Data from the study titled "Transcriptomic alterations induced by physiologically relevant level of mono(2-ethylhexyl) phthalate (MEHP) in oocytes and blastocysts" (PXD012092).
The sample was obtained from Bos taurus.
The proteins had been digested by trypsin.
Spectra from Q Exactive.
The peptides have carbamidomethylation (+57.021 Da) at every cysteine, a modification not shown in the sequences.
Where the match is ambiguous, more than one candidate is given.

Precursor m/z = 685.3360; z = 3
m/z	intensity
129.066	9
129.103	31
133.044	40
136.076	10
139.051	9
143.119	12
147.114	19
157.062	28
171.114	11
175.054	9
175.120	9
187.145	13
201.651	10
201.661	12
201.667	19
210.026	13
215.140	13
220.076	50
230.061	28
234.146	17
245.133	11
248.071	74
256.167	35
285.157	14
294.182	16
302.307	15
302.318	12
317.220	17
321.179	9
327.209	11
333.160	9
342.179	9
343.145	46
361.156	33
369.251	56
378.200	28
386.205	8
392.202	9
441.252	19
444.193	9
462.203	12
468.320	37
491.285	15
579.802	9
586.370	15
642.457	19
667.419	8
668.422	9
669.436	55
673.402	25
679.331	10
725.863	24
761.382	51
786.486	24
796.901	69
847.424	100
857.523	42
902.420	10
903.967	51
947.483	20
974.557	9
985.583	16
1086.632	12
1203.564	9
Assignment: CSLTAACCRPLSSVLGSSK
Confidence: 99%
Modified residues: only the fixed ones | Calculated mass: 2052.9755 Da | Share of listed intensity explained: 56% | Cleavages seen: 12 of 18 | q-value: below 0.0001 | Protein match: NLR family pyrin domain containing 13 (NLRP13, G3MYV6) | Protein positions: 996-1014 | Taxon: Bos taurus | Order not fixed by the main ion series: C7-R9, P10-V14
Peak assignments:
y_16++ 847.424
b_2 248.071
y_15++ 796.901
y_17++ 903.967
y_14++ 761.382
a_2 220.076
b_3-H2O 343.145
a_1 133.044
b_3 361.156
y_1-H2O 129.103
y_4 378.200
b_2-H2O 230.061
y_13++ 725.863
y_18++ 947.483
y_1 147.114
y_2 234.146
y_5 491.285
internal LT 215.140
internal LT-CO 187.145
internal LG-CO 143.119
b_4 462.203
internal LG 171.114
b_17-NH3++ 902.420
parent-H2O+++ 679.331
y_10 974.557
y_3 321.179
b_4-H2O 444.193
a_3 333.160